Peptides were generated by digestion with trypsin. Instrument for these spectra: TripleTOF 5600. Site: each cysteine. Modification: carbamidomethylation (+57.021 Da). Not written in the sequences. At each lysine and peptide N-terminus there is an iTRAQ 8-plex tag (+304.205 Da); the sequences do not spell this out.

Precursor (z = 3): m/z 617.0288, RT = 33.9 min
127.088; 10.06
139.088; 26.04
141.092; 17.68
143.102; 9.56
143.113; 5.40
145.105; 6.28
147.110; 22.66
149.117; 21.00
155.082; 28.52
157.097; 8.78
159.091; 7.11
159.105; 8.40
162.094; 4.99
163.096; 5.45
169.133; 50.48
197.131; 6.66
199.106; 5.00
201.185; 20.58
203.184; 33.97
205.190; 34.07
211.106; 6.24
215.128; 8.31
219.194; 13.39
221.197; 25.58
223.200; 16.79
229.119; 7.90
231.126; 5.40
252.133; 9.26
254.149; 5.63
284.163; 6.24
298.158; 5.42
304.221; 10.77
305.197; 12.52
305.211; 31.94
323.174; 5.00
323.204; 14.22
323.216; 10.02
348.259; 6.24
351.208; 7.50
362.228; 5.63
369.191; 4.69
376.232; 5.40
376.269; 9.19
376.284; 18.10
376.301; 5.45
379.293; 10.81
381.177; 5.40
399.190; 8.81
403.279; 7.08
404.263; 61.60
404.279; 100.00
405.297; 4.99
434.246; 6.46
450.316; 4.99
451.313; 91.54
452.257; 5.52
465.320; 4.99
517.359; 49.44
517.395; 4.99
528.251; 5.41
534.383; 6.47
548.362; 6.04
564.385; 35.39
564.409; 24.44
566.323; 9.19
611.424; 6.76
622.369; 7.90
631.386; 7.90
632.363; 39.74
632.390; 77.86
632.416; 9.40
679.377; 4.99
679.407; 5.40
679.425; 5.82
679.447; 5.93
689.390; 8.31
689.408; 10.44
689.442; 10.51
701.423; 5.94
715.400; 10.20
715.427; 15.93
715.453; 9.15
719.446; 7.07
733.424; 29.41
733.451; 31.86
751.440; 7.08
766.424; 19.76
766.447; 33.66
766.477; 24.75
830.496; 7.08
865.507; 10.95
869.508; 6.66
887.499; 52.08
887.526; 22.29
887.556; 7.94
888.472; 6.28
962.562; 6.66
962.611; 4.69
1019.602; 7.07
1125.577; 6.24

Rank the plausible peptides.
VLDTPGPVSDLK (0.99)

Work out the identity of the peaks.
252.133 internal PGP; 254.149 internal GPV; 305.211 whole tag; 376.284 a1; 404.279 b1; 451.313 y1; 517.359 b2; 564.409 y2; 632.390 b3; 679.425 y3; 715.427 b4-H2O; 733.451 b4; 766.447 y4; 830.496 b5; 869.508 b6-H2O; 887.526 b6; 1019.602 y7

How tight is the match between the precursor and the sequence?
The computed m/z is 617.0345; the error is therefore -9.3 ppm.

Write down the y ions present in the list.
y1, y2, y3, y4 and y7.